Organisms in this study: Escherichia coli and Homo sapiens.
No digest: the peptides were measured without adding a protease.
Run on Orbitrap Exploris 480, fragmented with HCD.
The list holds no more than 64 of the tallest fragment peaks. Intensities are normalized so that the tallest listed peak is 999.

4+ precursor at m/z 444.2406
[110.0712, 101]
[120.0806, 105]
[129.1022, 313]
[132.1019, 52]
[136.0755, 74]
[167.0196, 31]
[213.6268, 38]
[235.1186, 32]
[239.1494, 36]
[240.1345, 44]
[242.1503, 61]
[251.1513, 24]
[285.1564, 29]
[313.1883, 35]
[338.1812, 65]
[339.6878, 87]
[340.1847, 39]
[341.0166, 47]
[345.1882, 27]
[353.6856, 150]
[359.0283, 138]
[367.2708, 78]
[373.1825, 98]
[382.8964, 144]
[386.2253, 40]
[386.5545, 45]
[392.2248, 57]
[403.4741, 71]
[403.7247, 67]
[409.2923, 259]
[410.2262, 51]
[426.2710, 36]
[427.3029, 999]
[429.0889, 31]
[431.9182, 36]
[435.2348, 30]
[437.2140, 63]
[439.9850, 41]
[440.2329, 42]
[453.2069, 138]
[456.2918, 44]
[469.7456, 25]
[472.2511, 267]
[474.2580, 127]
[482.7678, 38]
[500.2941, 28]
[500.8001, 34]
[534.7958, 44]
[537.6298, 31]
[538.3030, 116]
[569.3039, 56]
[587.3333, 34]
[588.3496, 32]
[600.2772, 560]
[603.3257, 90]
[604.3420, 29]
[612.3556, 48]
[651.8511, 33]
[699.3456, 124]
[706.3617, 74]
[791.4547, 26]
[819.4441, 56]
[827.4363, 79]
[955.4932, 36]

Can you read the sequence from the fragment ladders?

For the precursor at m/z 444.2406 in charge state 4+, the neutral mass is 1772.933 Da.

y ladder as read from the C-terminus, with water plus a proton (19.018) as the base:
y2 338.1812: +319.1634 = a gap, perhaps R + Y
y3 453.2069: +115.0257 = D
y4 600.2772: +147.0703 = F
y5 699.3456: +99.0684 = V
y6 827.4363: +128.0907 = K
y7 955.4932: +128.0569 = Q
The whole peptide (MH+) lies 818.45 above the last y ion, matching unidentified residues

b ladder, read from the N-terminal end, beginning with a proton (1.007):
b? 373.1825: +372.1752 = tentatively W + W
b? 472.2511: +99.0686 = V
b? 569.3039: +97.0528 = P
b? 706.3617: +137.0578 = H
b? 819.4441: +113.0824 = L/I

Reading, N- to C-terminus: [gap 372.1752]VPHLQKVFD[gap 319.1634] (unresolved stretches are given as masses). Mass does not tell L from I, so L stands for either.

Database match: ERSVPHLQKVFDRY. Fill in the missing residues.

372.1752: ERS, 372.176 by calculation
319.1634: RY, 319.164 by calculation
The peptide's calculated mass is 1772.932 Da.

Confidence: secure, 99%
Fragment annotation: 600.2772 y4 | 472.2511 b4 | 353.6856 b6++ | 453.2069 y3 | 474.2580 b8++ | 699.3456 y5 | 538.3030 b9++ | 120.0806 imm. F | 110.0712 imm. H | 373.1825 b3 | 603.3257 y9++ | 827.4363 y6 | 136.0755 imm. Y | 706.3617 b6 | 338.1812 y2 | 242.1503 int LQ | 392.2248 b10+++ | 819.4441 b7 | 569.3039 b5 | 410.2262 b7++ | 534.7958 y8++ | 440.2329 parent-NH3++++ 13C | 439.9850 parent-NH3++++ | 955.4932 y7 | 651.8511 y10++ | 235.1186 int PH | 285.1564 b5++ | 345.1882 a3 | 791.4547 a7 | 469.7456 y7-NH3++ | 251.1513 int HL